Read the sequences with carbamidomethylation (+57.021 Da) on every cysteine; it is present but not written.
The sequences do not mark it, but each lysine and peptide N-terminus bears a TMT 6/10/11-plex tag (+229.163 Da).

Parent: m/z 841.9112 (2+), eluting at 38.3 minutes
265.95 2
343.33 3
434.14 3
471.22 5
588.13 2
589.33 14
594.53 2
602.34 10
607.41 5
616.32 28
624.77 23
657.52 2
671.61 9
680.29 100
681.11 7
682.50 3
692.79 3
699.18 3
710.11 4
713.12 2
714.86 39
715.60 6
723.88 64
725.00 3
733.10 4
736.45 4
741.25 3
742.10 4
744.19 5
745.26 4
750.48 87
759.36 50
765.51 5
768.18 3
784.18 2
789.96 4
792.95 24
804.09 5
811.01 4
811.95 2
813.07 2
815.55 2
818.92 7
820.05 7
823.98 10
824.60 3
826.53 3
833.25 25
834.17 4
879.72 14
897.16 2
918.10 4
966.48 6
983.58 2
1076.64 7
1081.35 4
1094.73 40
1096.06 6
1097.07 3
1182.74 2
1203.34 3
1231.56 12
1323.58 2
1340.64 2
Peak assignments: 589.33 [y5], 1081.35 [y9], 1340.64 [y11 +QM], 343.33 [b1 +L], 471.22 [b2 +Q], 602.34 [b3 +M], 765.51 [b4 +Y], 879.72 [b5 +N], 966.48 [b6 +S], 1094.73 [b7 +Q], 1231.56 [b8 +H], 616.32 [b8++], 680.29 [b9++ +Q], 723.88 [b10++ +S], 759.36 [b11++ +A], 434.14 [y4-H2O], 1323.58 [y11-NH3], 1076.64 [b7-H2O], 714.86 [b10-H2O++], 750.48 [b11-H2O++], 833.25 [prec-H2O++]
Candidate sequences:
1) LQMYNSQHQSAF, 99%
PTMs: only the fixed ones
Formula: C71[13C]4H112N19[15N]O22S
Theoretical neutral mass: 1681.8085 Da
Precursor error: -0.4 ppm
Cleavages seen: 11 of 11
From protein: Mitoferrin-1 (Slc25a37, Q920G8)
Residues: 171-182
Species: Mus musculus
Order not fixed by the main ion series: none

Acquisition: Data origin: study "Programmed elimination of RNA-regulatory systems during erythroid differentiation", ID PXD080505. The study covers Homo sapiens and Mus musculus. Sample conditions: material: sorted blood reticulocytes; method: TMT multiplexed, SPS-MS3 with FAIMS; fraction: BPRP fraction 10. The proteins underwent trypsin digestion. The experiment used CID for fragmentation. Expect fragment mass errors of up to 0.5 m/z.